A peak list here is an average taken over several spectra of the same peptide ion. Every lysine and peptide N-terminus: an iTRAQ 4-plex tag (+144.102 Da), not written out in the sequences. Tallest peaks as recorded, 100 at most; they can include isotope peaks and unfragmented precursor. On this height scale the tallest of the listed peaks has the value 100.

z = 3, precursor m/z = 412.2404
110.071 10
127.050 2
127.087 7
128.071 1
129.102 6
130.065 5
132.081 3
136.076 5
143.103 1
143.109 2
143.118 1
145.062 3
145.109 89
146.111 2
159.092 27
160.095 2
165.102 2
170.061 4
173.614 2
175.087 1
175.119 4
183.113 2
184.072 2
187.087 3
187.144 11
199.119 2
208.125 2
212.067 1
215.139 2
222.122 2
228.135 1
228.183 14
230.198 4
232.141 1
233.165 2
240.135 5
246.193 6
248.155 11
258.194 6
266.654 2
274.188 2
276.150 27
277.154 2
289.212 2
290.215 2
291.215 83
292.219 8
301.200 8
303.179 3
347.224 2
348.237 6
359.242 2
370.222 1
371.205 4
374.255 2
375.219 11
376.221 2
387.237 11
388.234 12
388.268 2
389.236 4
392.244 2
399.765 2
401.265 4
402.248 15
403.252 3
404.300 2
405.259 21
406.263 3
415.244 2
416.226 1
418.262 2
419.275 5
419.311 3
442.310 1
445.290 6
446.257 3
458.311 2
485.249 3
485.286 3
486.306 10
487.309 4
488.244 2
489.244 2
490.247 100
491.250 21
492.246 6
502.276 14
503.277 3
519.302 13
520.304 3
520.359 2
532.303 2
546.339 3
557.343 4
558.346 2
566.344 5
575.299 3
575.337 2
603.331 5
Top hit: MVDIINNK (very high)
Modifications: only the fixed ones; Calculated mass: 1233.6995 Da; Intensity explained: 60%; Order not shown by the fragments: none
Peak assignments: tag ion (145.109), y1^2 (146.111), int IN (228.135), a1 (248.155), y1-NH3 (274.188), b1 (276.150), b1 isotope (277.154), y1 (291.215), y1 isotope (292.219), a2 (347.224), b2 (375.219), b2 isotope (376.221), y2-NH3 (388.234), y2-NH3 isotope (389.236), y2 (405.259), y2 isotope (406.263), b3 (490.247), b3 isotope (491.250), b3 2nd isotope (492.246), y3-NH3 (502.276), y3-NH3 isotope (503.277), y3 (519.302), y3 isotope (520.304), a4 (575.337), b4 (603.331)

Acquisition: The sample is from Plasmodium falciparum. The experiment used HCD for fragmentation.